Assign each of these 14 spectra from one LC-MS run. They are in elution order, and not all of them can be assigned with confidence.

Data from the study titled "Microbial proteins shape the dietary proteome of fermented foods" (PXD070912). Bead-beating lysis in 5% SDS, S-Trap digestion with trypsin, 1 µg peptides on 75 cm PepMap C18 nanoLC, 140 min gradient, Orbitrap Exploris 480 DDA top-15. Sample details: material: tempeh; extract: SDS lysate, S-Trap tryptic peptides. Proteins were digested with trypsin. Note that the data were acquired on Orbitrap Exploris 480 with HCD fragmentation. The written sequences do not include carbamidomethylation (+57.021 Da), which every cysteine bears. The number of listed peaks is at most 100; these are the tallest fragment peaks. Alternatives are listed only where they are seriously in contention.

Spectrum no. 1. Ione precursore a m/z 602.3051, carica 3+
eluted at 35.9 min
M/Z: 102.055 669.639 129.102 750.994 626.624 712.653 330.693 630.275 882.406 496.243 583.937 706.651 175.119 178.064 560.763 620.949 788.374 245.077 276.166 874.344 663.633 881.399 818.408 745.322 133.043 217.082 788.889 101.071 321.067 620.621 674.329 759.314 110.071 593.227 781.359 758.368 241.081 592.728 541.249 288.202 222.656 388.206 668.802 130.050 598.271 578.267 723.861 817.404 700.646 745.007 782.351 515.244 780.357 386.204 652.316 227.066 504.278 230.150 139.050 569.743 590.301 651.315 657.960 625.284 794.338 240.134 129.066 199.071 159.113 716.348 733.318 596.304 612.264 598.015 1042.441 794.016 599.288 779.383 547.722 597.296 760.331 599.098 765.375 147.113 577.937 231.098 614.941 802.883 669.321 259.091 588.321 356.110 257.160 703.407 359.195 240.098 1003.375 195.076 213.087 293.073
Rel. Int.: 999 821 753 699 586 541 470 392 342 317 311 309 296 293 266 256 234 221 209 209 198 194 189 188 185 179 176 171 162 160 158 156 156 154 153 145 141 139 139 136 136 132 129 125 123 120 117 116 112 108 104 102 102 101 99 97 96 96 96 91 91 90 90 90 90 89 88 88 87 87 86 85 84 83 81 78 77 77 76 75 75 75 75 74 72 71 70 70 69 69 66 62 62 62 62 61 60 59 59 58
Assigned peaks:
- 101.071: imm Q
- 102.055: imm E
- 175.119: y(1)+
- 230.150: b(2)+
- 276.166: y(2)+
- 359.195: b(3)+
- 596.304: prec-H2O+++
- 674.329: y(12)++
- 723.861: y(13)++
- 758.368: b(7)+
- 765.375: b(14)++
- 779.383: y(14)-H2O++
Shortlist:
1. TKEVGQDIQ[Deamidated]SKAQDTR (prob. 30%)
2. TKEVGQDIQSKAQ[Deamidated]DTR (prob. 25%)
The peaks do not settle the modification site.

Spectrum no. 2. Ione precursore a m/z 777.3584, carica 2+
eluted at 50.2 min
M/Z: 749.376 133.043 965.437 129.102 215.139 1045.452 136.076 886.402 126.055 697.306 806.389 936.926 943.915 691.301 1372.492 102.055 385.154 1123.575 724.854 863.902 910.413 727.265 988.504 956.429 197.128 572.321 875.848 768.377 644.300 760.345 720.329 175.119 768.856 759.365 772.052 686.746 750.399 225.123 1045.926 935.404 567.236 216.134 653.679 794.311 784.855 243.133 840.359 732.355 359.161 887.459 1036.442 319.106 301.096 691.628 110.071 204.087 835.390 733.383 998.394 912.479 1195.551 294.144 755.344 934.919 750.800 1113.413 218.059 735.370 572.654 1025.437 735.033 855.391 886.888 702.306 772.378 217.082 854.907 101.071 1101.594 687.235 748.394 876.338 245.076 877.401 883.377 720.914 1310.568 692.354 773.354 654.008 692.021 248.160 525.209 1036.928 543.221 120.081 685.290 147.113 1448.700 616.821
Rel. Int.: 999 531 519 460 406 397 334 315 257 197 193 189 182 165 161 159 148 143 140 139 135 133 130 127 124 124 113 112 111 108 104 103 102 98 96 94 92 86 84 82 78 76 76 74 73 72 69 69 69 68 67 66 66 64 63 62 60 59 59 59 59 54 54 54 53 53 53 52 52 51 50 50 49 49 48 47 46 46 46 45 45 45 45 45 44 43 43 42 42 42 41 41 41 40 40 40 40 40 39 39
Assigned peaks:
- 102.055: imm E
- 133.043: imm C(cam)
- 175.119: y(1)+
- 359.161: b(3)+
- 567.236: y(4)+
- 644.300: b(6)+
- 755.344: b(7)-H2O+
- 768.856: prec-NH3++
- 773.354: b(7)+
- 910.413: y(7)+
- 1025.437: y(8)+
- 1195.551: y(10)+
- 1310.568: y(11)+
Shortlist:
1. SRN[Deamidated]GIDETICTMR (prob. 50%)

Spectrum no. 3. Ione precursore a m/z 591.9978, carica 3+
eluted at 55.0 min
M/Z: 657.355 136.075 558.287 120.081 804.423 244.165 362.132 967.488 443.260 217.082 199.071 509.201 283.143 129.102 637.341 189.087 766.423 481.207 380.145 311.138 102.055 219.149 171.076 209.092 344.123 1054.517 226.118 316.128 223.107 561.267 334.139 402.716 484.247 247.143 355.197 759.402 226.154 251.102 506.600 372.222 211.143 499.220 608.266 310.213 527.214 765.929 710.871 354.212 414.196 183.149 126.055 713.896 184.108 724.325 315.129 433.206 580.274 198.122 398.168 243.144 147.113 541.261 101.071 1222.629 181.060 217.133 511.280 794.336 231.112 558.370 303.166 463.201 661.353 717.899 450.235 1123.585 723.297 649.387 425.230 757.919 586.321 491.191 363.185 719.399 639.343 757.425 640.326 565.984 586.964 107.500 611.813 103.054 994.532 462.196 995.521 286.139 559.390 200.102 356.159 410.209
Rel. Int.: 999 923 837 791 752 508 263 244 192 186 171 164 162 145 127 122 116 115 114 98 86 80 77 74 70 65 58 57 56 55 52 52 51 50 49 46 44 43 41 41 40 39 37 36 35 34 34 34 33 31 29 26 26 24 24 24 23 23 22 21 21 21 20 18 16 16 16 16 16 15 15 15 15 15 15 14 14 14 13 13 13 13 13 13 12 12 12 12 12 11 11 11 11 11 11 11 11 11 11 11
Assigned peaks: none
Shortlist: no confident match

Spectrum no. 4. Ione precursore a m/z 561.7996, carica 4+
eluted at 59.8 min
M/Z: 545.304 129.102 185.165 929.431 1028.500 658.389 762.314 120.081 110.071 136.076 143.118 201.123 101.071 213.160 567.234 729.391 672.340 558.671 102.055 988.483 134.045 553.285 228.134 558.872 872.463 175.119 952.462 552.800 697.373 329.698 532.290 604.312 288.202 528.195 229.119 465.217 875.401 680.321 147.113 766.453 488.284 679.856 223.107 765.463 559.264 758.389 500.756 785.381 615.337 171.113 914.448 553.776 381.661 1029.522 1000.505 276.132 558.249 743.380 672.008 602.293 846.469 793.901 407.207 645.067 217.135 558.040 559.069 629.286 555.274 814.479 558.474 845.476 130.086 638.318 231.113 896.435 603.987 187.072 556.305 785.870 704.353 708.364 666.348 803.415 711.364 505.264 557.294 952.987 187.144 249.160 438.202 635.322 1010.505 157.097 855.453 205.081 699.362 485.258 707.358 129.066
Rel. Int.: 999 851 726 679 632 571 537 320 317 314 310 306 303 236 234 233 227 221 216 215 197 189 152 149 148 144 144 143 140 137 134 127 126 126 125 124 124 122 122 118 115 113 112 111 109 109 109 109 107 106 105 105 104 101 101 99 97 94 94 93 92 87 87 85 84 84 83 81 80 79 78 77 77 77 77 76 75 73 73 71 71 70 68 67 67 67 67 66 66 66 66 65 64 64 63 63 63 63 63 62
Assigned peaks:
- 101.071: imm Q
- 110.071: imm H
- 120.081: imm F
- 134.045: y(1)+
- 185.165: a(2)+
- 187.072: y(2)-H2O+
- 205.081: y(2)+
- 213.160: b(2)+
- 381.661: y(7)++
- 438.202: y(8)++
- 485.258: LPHH internal
- 488.284: b(4)+
- 557.294: prec-H2O++++
- 635.322: y(17)+++
- 707.358: y(13)++
- 762.314: y(7)+
- 875.401: y(8)+
- 988.483: y(9)+
Shortlist:
1. IVQFQSKPNTILLPHHADAD (prob. 99%)
Theoretical neutral mass: 2243.1699 Da

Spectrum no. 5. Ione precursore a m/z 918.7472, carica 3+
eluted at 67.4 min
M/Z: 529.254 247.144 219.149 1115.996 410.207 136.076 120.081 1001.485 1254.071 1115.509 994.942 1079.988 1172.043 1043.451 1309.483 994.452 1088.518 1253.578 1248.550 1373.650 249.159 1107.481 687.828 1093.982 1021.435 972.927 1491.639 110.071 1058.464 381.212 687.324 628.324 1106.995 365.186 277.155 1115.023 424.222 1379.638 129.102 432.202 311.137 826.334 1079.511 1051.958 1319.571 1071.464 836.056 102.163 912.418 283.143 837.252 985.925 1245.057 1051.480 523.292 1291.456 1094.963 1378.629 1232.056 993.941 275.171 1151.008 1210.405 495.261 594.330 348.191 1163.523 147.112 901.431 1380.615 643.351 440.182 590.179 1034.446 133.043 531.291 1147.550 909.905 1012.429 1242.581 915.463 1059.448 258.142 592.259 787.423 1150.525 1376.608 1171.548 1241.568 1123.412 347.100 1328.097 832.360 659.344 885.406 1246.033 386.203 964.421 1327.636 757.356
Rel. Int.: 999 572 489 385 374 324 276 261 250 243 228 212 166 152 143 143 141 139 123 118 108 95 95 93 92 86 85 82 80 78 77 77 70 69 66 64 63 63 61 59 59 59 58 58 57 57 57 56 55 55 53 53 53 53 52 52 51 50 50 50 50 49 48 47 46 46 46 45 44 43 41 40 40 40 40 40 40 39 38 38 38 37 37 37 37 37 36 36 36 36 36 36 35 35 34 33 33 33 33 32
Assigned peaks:
- 120.081: imm F
- 133.043: imm C(cam)
- 347.100: ADC internal
- 424.222: b(7)++
- 432.202: y(3)+
- 495.261: b(9)++
- 529.254: y(4)+
- 628.324: y(5)+
- 1001.485: y(8)+
- 1088.518: y(9)+
- 1248.550: y(10)+
- 1376.608: y(12)+
Shortlist:
1. MFPTKIEAADCNGACSPFEVPPCR (prob. 90%)
Theoretical neutral mass: 2753.2070 Da

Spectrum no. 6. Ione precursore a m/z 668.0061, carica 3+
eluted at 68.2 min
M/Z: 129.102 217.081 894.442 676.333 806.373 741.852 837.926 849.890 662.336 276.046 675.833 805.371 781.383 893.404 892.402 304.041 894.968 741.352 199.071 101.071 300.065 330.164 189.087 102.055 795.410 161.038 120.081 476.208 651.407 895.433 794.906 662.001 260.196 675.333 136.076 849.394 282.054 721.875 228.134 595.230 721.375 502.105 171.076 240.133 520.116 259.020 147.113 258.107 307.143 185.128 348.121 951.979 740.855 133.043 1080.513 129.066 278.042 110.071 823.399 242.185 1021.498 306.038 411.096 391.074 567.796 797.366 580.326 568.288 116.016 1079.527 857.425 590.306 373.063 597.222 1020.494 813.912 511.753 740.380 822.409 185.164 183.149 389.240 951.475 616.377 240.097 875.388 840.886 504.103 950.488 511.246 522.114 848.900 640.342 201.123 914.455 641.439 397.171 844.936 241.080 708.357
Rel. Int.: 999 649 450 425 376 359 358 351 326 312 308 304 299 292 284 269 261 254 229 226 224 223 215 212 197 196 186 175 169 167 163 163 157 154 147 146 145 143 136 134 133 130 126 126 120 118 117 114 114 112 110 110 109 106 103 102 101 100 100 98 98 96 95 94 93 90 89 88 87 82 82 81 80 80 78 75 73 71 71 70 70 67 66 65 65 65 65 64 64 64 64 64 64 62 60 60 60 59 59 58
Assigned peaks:
- 101.071: a(1)+
- 102.055: imm E
- 110.071: imm H
- 120.081: imm F
- 129.102: y(1)-H2O+
- 136.076: imm Y
- 147.113: y(1)+
- 242.185: y(2)-H2O+
- 260.196: y(2)+
- 397.171: b(4)-NH3+
- 590.306: y(10)++
- 662.001: prec-H2O+++
- 662.336: prec-NH3+++
- 721.375: y(12)++
- 721.875: y(12)++ isotope
- 794.906: y(13)++
- 795.410: y(13)++ isotope
- 806.373: b(7)-NH3+
- 823.399: b(7)+
Shortlist:
1. QGEVFYVPRDEN[Deamidated]LGHLK (prob. 45%)

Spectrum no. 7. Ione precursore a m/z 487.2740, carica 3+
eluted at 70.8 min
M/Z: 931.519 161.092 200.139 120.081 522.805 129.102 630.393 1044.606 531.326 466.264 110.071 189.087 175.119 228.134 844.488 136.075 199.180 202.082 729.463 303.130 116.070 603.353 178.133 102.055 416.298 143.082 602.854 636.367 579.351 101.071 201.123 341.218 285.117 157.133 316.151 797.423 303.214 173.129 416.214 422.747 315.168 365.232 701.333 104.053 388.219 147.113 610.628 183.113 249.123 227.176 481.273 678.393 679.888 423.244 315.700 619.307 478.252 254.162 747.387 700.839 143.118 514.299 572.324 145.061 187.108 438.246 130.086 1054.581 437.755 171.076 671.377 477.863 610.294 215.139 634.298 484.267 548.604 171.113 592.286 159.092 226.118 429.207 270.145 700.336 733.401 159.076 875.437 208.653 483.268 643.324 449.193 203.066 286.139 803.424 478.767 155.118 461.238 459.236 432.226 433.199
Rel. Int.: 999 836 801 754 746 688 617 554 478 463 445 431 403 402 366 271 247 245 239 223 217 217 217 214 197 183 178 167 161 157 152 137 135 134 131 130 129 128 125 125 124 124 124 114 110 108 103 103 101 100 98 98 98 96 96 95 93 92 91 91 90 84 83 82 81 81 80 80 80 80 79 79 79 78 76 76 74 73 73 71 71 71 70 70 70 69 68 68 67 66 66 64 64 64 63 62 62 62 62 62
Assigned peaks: none
Shortlist: no reliable match

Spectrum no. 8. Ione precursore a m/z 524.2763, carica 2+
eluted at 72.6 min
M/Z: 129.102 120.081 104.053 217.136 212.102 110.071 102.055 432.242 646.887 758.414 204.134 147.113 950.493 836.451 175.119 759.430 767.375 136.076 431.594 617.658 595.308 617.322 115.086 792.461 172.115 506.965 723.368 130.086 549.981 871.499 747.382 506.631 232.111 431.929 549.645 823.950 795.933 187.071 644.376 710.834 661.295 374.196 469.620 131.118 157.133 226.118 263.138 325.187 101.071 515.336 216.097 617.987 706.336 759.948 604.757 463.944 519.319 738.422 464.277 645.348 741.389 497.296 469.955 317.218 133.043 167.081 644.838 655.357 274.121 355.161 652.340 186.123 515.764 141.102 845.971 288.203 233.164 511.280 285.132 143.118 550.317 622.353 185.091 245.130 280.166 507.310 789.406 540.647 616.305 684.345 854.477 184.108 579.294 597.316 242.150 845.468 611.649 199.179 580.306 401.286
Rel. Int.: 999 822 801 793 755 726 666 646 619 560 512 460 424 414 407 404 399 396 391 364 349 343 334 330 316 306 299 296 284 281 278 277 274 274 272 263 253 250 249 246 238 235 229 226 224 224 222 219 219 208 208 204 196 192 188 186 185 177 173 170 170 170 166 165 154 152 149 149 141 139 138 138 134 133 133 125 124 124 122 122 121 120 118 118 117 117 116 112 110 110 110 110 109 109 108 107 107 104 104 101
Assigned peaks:
- 101.071: imm Q
- 129.102: y(1)-H2O+
- 130.086: y(1)-NH3+
- 136.076: imm Y
- 147.113: y(1)+
- 184.108: a(2)+
- 212.102: b(2)+
- 325.187: b(3)+
- 432.242: y(4)+
- 515.764: prec-NH3++
- 595.308: y(5)+
- 616.305: b(5)+
- 706.336: y(6)-NH3+
- 723.368: y(6)+
- 836.451: y(7)+
- 950.493: y(8)+
Shortlist:
1. PNIQYPSTK (prob. 99%)
Theoretical neutral mass: 1046.5397 Da

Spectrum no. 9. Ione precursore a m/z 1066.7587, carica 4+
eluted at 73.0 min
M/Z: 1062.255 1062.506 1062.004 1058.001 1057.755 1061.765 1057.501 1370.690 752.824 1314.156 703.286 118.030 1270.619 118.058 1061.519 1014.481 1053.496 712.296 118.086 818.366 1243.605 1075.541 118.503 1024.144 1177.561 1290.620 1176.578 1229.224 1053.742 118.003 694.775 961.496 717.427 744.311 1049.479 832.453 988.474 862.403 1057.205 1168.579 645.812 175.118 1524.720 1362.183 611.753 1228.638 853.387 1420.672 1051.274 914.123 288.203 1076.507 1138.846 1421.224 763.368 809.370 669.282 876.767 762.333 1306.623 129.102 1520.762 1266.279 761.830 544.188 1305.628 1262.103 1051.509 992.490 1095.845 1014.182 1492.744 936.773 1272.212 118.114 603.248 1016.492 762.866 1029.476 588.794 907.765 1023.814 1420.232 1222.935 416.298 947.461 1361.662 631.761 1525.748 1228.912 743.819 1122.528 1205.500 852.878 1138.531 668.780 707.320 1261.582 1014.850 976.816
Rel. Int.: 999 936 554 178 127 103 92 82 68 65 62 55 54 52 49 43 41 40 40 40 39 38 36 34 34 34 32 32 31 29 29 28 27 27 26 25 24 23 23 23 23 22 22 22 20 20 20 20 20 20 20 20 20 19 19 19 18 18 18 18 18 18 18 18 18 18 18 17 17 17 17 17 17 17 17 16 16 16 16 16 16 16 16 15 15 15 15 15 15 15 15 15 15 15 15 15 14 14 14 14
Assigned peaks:
- 175.118: y(1)+
- 288.203: y(2)+
- 416.298: y(3)+
- 588.794: y(10)++
- 603.248: b(10)-NH3++
- 611.753: b(10)++
- 631.761: b(11)-NH3++
- 645.812: y(11)++
- 668.780: b(12)++
- 669.282: b(12)++ isotope
- 703.286: b(13)-H2O++
- 707.320: b(6)+
- 712.296: b(13)++
- 717.427: y(6)+
- 752.824: b(14)-H2O++
- 761.830: b(14)++
- 762.333: b(14)++ isotope
- 762.866: y(13)++
- 763.368: y(13)++ isotope
- 809.370: b(22)+++
- 818.366: b(15)++
- 832.453: y(7)+
- 852.878: b(16)-H2O++
- 853.387: b(16)-NH3++
- 862.403: y(15)++
- 914.123: y(24)+++
- 961.496: y(8)+
- 992.490: y(17)++
- 1014.182: y(28)+++
- 1029.476: b(28)+++
- 1057.205: y(29)+++
- 1061.765: prec-H2O++++
- 1062.004: prec-NH3++++
- 1062.255: prec-NH3++++ isotope
- 1062.506: b(20)-H2O++
- 1075.541: y(9)+
- 1168.579: y(20)++
- 1176.578: y(10)+
- 1205.500: b(10)-NH3+
- 1261.582: b(23)-NH3++
- 1262.103: y(22)-NH3++
- 1270.619: y(22)++
- 1290.620: y(11)+
- 1305.628: b(24)++
- 1314.156: y(23)++
- 1361.662: y(24)-H2O++
- 1362.183: y(24)-NH3++
- 1370.690: y(24)++
- 1420.232: y(25)++
- 1420.672: y(12)-NH3+
- 1520.762: y(28)++
- 1524.720: y(13)+
Shortlist:
1. QGQHQQQEEEGGSVLSGFSKHFLAQSFNTNEDTAEKLR selected as M+2 (prob. 99%)
Theoretical neutral mass: 4261.0061 Da

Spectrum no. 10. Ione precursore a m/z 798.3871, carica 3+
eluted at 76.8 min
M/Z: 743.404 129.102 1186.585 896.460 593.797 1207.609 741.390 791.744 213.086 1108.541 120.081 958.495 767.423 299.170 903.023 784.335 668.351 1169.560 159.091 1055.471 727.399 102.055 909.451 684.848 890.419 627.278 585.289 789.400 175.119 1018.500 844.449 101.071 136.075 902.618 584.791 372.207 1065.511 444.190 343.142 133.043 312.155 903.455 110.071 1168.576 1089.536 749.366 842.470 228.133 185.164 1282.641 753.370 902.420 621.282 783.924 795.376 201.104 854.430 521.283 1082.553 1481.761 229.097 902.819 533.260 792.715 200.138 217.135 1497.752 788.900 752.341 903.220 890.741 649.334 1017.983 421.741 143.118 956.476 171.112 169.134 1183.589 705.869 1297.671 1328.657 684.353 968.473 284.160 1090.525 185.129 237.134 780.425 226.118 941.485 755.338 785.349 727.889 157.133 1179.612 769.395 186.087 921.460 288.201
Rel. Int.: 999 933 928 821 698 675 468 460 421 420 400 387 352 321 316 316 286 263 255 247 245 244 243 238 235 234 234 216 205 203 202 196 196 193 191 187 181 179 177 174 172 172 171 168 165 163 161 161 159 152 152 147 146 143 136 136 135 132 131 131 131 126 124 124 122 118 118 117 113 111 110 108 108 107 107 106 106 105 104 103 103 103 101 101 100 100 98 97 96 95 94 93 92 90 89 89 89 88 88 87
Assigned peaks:
- 101.071: imm Q
- 102.055: imm E
- 120.081: imm F
- 129.102: y(1)-H2O+
- 136.075: imm Y
- 143.118: a(2)+
- 171.112: b(2)+
- 533.260: y(10)++
- 621.282: y(6)+
- 784.335: y(7)+
- 792.715: prec-NH3+++
- 909.451: y(17)++
- 968.473: y(9)+
- 1065.511: y(10)+
- 1168.576: y(21)++
- 1328.657: b(12)+
Shortlist:
1. GLEEFPPKSN[Deamidated]LDPAIYGDQSSK (prob. 30%)

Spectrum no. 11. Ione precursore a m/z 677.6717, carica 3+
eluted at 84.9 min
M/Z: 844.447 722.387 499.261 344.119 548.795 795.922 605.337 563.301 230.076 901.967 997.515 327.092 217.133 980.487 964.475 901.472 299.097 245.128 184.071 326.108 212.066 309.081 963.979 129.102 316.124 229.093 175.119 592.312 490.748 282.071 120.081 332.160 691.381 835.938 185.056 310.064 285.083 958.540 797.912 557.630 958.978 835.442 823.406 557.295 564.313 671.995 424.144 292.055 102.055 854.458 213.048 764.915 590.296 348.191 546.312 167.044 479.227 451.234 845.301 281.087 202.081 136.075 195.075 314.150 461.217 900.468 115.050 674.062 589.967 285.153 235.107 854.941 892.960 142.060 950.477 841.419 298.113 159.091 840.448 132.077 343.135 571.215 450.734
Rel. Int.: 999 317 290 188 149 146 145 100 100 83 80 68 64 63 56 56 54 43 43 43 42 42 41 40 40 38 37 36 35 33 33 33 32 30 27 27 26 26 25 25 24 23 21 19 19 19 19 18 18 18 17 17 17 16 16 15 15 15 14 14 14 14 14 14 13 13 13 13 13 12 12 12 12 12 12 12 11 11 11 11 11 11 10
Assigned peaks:
- 102.055: imm E
- 120.081: imm F
- 175.119: y(1)+
- 202.081: a(2)+
- 212.066: b(2)-H2O+
- 213.048: b(2)-NH3+
- 217.133: PF-CO internal
- 230.076: b(2)+
- 235.107: FS internal
- 245.128: PF internal
- 314.150: PFS-H2O internal
- 316.124: a(3)+
- 326.108: b(3)-H2O+
- 327.092: b(3)-NH3+
- 332.160: PFS internal
- 344.119: b(3)+
- 348.191: SFL internal
- 424.144: b(4)-NH3+
- 450.734: y(7)++
- 479.227: PFSF internal
- 490.748: y(8)-NH3++
- 499.261: y(8)++
- 546.312: y(4)+
- 548.795: y(9)++
- 563.301: y(14)+++
- 571.215: b(5)-NH3+
- 592.312: PFSFL internal
- 605.337: y(10)++
- 671.995: prec-NH3+++
- 691.381: PFSFLV internal
- 722.387: y(12)++
- 795.922: y(13)++
- 835.442: y(14)-H2O++
- 835.938: y(14)-NH3++
- 844.447: y(14)++
- 892.960: y(15)-NH3++
- 900.468: y(7)+
- 901.472: y(15)++
- 901.967: y(15)++ isotope
- 950.477: y(16)-NH3++
- 958.978: y(16)++
- 980.487: y(8)-NH3+
- 997.515: y(8)+
Shortlist:
1. NN[Deamidated]NPFSFLVPPQESQRR (prob. 65%)
2. NNN[Deamidated]PFSFLVPPQESQRR (prob. 25%)
3. N[Deamidated]NNPFSFLVPPQESQRR (prob. 5%)
The peaks do not settle the modification site.

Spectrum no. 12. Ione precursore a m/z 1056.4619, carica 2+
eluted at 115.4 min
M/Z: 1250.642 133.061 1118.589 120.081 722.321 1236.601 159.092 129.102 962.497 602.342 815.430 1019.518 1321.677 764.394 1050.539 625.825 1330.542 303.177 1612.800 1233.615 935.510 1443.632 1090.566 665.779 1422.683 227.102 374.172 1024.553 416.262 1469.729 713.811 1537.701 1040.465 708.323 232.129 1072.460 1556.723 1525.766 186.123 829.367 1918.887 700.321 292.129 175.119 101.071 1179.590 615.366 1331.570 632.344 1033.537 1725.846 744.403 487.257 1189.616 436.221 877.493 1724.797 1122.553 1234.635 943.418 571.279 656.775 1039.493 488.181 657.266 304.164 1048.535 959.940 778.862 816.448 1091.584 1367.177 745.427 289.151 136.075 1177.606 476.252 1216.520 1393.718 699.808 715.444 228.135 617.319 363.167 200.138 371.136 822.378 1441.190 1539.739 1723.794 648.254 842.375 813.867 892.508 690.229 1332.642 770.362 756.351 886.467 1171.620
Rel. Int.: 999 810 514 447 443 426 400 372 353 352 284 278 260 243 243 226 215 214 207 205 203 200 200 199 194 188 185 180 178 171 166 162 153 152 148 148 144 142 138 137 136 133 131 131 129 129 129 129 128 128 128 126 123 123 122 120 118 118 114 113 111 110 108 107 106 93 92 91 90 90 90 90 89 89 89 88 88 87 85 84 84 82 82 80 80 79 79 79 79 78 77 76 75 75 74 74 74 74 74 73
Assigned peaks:
- 101.071: imm Q
- 120.081: imm F
- 136.075: imm Y
- 159.092: imm W
- 175.119: y(1)+
- 303.177: y(2)+
- 371.136: b(3)+
- 416.262: y(3)+
- 488.181: DWGE internal
- 602.342: y(4)+
- 935.510: y(7)+
- 1050.539: y(8)+
- 1179.590: y(9)+
- 1236.601: y(10)+
- 1422.683: y(11)+
- 1537.701: y(12)+
- 1723.794: y(14)-H2O+
- 1724.797: y(14)-H2O+ isotope
Shortlist:
1. N[Ammonia-loss]SWGFDWGEDGYIWIQR (prob. 55%)
2. NSWGEDWGEDGYIWIQR selected as M+1 (prob. 15%)
Different peptides fit this precursor.

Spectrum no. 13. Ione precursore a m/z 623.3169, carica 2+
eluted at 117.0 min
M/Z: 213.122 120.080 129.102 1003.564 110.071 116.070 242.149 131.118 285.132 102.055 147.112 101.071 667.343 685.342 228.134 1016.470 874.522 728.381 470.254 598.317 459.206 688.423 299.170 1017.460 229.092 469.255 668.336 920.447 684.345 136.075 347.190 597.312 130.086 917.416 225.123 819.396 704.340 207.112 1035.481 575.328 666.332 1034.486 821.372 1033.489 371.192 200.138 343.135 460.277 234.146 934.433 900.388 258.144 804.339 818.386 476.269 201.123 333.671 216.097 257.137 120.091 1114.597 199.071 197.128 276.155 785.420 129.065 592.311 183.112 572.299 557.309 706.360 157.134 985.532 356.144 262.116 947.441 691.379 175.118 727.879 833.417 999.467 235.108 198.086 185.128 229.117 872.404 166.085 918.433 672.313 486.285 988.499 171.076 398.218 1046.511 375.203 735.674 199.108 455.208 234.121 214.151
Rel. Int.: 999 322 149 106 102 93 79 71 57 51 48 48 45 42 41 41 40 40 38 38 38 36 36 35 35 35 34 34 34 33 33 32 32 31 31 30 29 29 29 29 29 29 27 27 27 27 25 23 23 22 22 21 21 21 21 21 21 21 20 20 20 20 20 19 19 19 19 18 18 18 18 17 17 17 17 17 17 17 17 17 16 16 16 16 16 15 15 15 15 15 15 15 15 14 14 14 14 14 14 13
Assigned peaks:
- 116.070: y(1)+
- 120.080: imm F
- 213.122: y(2)+
- 229.092: b(2)+
- 343.135: b(3)+
- 592.311: PFSFL internal
- 691.379: PFSFLV internal
- 917.416: b(8)-NH3+
- 934.433: b(8)+
- 1016.470: b(9)-NH3+
Shortlist:
1. NNNPFSFLVPP (prob. 99%)
Theoretical neutral mass: 1244.6190 Da

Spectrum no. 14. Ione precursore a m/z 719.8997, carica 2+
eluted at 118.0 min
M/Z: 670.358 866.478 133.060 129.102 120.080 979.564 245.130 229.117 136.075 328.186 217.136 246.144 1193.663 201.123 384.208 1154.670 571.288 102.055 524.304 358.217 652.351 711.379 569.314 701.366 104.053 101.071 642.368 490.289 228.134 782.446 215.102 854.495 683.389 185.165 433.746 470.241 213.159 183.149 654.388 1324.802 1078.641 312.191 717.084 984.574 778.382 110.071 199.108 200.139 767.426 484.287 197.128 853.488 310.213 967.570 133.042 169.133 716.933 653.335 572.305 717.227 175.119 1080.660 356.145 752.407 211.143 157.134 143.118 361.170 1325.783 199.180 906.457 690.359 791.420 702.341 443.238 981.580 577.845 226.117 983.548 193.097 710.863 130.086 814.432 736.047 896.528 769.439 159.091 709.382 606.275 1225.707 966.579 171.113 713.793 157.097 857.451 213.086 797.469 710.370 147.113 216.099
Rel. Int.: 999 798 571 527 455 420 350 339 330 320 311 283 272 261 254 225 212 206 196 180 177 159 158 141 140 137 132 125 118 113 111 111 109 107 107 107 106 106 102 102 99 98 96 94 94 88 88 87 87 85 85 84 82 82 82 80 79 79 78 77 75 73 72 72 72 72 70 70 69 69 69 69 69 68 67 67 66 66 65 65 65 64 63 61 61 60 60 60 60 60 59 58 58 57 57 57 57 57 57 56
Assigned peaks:
- 101.071: imm Q
- 104.053: imm M
- 133.060: y(1)+
- 171.113: a(2)+
- 199.108: b(2)+
- 228.134: y(2)-H2O+
- 229.117: y(2)-NH3+
- 246.144: y(2)+
- 310.213: PVL internal
- 312.191: b(3)+
- 328.186: LVD internal
- 361.170: y(3)+
- 443.238: b(4)+
- 470.241: PLMQ internal
- 524.304: PVLVD internal
- 569.314: PLMQV internal
- 571.288: b(5)+
- 642.368: a(6)+
- 652.351: b(6)-H2O+
- 653.335: b(6)-NH3+
- 654.388: y(6)-H2O+
- 670.358: b(6)+
- 711.379: prec-NH3++
- 752.407: y(7)-NH3+
- 767.426: b(7)+
- 769.439: y(7)+
- 866.478: b(8)+
- 979.564: b(9)+
- 1078.641: b(10)+
- 1193.663: b(11)+
Shortlist:
1. TPLMQVPVLVDLN (prob. 99%)
Theoretical neutral mass: 1437.7901 Da